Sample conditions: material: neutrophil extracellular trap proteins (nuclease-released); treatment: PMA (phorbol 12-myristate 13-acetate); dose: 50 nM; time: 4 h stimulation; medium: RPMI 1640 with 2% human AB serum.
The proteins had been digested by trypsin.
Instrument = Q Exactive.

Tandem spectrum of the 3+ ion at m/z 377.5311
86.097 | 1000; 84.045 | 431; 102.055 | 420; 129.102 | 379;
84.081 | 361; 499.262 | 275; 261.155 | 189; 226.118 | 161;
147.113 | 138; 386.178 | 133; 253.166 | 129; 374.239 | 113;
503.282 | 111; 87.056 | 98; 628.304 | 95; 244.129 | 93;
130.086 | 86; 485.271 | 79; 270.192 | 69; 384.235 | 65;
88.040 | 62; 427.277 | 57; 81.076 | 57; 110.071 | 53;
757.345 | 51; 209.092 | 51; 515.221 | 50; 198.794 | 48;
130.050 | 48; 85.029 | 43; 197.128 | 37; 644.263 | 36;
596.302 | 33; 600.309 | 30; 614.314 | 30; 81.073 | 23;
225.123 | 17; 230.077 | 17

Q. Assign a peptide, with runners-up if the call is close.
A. IRNDEELNK 0.99

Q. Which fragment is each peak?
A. 84.045 Imm-E-H2O, 84.081 Imm-K-NH3, 86.097 Imm-L/I, 87.056 Imm-N, 88.040 Imm-D, 102.055 Imm-E, 129.102 y1-H2O, 130.086 y1-NH3, 147.113 y1, 230.077 internal ND, 244.129 y2-NH3, 253.166 b2-NH3, 261.155 y2, 270.192 b2, 374.239 y3, 384.235 b3, 386.178 internal RND, 485.271 y4-H2O, 499.262 b4, 503.282 y4, 515.221 internal RNDE, 600.309 a5, 614.314 y5-H2O, 628.304 b5, 757.345 b6

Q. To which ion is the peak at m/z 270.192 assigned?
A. Assignment for m/z 270.192: b2, i.e. the first 2 residues (IR), charge 1+.